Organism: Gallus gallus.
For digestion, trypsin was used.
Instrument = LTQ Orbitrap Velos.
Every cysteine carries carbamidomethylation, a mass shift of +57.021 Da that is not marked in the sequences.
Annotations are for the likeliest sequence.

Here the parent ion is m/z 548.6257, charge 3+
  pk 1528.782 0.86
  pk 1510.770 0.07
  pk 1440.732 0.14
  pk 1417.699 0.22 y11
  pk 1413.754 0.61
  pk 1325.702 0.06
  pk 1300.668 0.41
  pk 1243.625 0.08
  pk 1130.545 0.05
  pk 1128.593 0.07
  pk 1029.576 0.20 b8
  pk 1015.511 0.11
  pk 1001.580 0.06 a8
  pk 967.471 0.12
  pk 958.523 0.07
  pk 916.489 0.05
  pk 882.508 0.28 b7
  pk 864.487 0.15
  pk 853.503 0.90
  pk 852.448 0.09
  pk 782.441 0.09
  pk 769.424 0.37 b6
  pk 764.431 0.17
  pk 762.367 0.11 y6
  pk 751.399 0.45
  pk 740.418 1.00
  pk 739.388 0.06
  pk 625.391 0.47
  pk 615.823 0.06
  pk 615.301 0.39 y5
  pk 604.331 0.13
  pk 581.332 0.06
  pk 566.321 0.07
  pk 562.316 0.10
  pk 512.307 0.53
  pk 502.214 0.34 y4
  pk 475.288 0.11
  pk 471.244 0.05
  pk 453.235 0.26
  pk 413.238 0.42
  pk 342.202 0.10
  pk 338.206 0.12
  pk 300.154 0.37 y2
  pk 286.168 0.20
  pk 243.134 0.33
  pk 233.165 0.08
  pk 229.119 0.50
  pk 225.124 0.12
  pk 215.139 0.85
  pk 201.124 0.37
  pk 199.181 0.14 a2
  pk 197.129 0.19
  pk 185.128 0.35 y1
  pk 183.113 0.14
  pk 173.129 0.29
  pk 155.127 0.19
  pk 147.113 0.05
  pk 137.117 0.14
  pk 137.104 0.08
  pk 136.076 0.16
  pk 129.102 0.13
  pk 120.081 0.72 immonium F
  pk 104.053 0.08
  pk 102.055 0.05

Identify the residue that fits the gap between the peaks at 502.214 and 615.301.
Gap 113.087: leucine or isoleucine (L/I), residue mass 113.084.

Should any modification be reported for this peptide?
Yes. Modification list: a heavy SILAC label on R4 and a heavy SILAC label on R13.

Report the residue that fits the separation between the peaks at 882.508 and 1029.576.
That is a gap of 147.068, so it matches phenylalanine (F) (residue mass 147.068).

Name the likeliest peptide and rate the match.
LLNR(+10)FDLFLSDDR(+10)
Est. probability: 0.99

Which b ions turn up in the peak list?
b6, b7 and b8.

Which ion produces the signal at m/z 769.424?
You are looking at b6 at m/z 769.424, which corresponds to the first 6 residues (LLNRFD), charge 1+.

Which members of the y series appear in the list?
y1, y2, y4, y5, y6 and y11.

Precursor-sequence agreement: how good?
Theoretical m/z 548.6267; mass error -1.8 ppm.